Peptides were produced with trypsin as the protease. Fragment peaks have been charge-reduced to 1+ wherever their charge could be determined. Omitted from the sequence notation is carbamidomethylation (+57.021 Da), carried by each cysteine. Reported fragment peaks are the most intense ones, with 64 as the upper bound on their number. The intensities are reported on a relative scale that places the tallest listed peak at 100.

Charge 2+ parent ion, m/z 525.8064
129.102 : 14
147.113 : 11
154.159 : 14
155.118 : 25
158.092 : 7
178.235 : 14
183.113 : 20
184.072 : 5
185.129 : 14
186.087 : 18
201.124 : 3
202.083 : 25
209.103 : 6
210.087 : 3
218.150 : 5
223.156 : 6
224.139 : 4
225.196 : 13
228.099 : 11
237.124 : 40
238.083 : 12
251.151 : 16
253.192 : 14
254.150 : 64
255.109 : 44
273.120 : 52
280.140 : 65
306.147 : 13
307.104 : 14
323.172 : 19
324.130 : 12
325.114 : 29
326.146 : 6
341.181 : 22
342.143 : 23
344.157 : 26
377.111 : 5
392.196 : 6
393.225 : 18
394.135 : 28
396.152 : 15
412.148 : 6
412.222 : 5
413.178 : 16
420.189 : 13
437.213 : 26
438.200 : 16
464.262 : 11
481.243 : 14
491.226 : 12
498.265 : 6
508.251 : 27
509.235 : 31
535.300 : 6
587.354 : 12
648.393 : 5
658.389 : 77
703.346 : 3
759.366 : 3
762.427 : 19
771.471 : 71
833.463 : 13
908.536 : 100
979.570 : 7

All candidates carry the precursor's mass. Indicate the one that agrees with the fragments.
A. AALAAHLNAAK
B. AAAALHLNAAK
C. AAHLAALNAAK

C, that is, AAHLAALNAAK. Matched b and y ions stand at 8 for A, 8 for B and 13 for C.

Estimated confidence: 99%
Marked peaks:
147.11	y1
218.15	y2
587.35	y6
658.39	y7
771.47	y8
908.54	y9
979.57	y10
280.14	b3
393.23	b4
464.26	b5
535.30	b6
762.43	b8
833.46	b9
129.10	y1-H2O
201.12	y2-NH3